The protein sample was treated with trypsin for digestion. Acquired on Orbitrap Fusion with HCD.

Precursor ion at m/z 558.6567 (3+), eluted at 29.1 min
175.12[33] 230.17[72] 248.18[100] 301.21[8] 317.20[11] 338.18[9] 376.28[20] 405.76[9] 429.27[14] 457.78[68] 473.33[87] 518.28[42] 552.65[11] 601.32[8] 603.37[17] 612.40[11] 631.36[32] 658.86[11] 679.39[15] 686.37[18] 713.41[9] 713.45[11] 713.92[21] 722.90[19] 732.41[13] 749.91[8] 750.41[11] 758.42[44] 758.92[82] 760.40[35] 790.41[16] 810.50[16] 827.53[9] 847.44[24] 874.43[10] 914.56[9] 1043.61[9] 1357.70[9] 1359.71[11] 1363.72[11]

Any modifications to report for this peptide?
Yes, a TMT 6/10/11-plex tag on the N-terminus and a TMT 6/10/11-plex tag on K12.

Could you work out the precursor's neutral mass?
1672.948 Da, where the mass equals 3 times (m/z − 1.00728).

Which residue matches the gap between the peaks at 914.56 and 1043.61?
Gap of 129.05 observed, consistent with residue mass 129.04 for glutamate (E).

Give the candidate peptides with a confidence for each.
  (tmt)-SGGSIESPTRPK(tmt) - 99%

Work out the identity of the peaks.
473.33 = y2; 230.17 = cleaved tag; 457.78 = y6^2; 518.28 = b4; 760.40 = b6; 631.36 = b5; 847.44 = b7; 376.28 = y1; 603.37 = a5; 810.50 = y5-NH3; 679.39 = y11^2; 732.41 = a6; 713.45 = y4-NH3; 552.65 = prec-H2O^3; 612.40 = y3-NH3; 317.20 = b1; 405.76 = y5-NH3^2; 827.53 = y5; 914.56 = y6; 1043.61 = y7; 601.32 = b10^2

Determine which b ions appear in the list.
b1, b4, b5, b6, b7 and b10.

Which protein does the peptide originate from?
Eps15 homology domain containing protein-binding protein 1, isoform F (Ehbp1, A4UZL3), residues 726 to 737; number of other genes with the same peptide: 1.

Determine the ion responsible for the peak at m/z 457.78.
The ion at m/z 457.78 is y6^2, corresponding to the last 6 residues (SPTRPK), charge 2+.

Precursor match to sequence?
The m/z calculates to 558.6577, so the error is -1.9 ppm.